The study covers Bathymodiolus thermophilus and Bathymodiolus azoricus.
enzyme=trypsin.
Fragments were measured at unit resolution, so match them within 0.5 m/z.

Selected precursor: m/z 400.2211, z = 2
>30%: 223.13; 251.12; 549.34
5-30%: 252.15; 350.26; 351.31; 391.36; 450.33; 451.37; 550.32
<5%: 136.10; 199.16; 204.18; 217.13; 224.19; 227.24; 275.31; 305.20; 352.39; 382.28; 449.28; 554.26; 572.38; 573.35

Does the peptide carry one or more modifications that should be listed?
No reportable modification.

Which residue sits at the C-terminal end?
K = lysine.

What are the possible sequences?
SYVVFGK (confidence 99%)

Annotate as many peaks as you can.
y2 at 204.18; y4 at 450.33; y5 at 549.34; b2 at 251.12; b3 at 350.26; b4 at 449.28; a2 at 223.13; precursor-H2O 2+ at 391.36; immonium Y at 136.10; y4 isotope at 451.37; y5 isotope at 550.32

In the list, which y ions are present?
y2, y4 and y5.